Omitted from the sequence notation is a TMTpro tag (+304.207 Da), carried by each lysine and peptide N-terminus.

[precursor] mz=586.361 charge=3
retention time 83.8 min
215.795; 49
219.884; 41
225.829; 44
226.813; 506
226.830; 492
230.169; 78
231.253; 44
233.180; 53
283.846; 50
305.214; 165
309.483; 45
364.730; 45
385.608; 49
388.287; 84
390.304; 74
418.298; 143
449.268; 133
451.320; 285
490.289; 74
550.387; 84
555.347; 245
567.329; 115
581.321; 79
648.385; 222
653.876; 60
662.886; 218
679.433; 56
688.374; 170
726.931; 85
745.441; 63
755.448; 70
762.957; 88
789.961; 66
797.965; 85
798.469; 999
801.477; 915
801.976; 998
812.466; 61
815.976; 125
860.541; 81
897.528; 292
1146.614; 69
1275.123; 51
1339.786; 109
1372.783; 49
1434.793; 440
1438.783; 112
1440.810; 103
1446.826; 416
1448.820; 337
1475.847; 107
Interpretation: none found

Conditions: Enzyme used for proteolysis: trypsin. MS/MS acquired on Orbitrap Fusion Lumos.